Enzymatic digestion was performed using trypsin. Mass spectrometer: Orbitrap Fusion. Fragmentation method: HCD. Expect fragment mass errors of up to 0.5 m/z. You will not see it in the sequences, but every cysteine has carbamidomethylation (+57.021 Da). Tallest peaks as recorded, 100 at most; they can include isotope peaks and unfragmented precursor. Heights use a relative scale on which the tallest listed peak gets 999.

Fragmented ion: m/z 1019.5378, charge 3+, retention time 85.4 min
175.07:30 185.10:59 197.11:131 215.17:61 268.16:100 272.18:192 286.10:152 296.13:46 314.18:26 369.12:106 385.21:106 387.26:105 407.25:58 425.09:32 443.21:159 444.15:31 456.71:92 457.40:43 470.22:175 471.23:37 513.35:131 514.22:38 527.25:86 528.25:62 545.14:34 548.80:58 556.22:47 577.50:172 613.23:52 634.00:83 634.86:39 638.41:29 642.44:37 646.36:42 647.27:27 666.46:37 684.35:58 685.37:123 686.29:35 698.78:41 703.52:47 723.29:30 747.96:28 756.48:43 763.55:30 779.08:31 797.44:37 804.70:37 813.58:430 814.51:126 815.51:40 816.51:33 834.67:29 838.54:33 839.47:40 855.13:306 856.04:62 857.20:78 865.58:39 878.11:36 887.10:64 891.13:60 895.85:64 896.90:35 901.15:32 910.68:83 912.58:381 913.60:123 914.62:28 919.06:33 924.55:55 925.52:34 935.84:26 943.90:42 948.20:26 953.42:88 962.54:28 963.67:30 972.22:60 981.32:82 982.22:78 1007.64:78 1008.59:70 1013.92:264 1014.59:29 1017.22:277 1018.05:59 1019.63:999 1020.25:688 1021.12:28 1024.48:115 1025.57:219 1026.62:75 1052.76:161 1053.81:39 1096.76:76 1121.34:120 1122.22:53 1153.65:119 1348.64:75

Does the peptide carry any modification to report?
Yes, it is modified: acetylation on the N-terminus.

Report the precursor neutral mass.
Take the m/z, subtract 1.00728, multiply what remains by 3, and you get 3055.592 Da.

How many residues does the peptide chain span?
Number of residues: 30.

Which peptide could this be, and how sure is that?
[+42.0106]-ATATTGTGIHAPVQPSEELGAIVGNEKLPR
Certainty: confident, 99%

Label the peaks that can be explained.
175.07 = y1, 197.11 = b2-H2O, 215.17 = b2, 268.16 = b3-H2O, 272.18 = y2, 286.10 = b3, 369.12 = b4-H2O, 385.21 = y3, 387.26 = b4, 407.25 = y7(2+), 456.71 = y8(2+), 470.22 = b5-H2O, 471.23 = b5-H2O+i, 513.35 = y4, 514.22 = y4+i, 527.25 = b6-H2O, 545.14 = b6, 548.80 = y10(2+), 577.50 = y11(2+), 634.00 = y12(2+), 642.44 = y5, 646.36 = b7, 685.37 = b8-H2O, 686.29 = b8-H2O+i, 723.29 = b15(2+), 747.96 = y21(3+), 756.48 = y6, 804.70 = y23(3+), 813.58 = y7, 814.51 = y7+i, 855.13 = y16(2+), 887.10 = b18-H2O(2+), 895.85 = b18(2+), 912.58 = y8, 913.60 = y8+i, 919.06 = y17(2+), 948.20 = y28(3+), 953.42 = b10, 1013.92 = precursor-H2O(3+), 1017.22 = y19(2+), 1024.48 = b11, 1025.57 = y9, 1026.62 = y9+i, 1052.76 = y20(2+), 1096.76 = y10, 1121.34 = y21(2+), 1153.65 = y11, 1348.64 = b14

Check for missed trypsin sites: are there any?
1 skipped, after K27.

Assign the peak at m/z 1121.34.
m/z 1121.34, ion y21(2+), the last 21 residues (HAPVQPSEELGAIVGNEKLPR), charge 2+.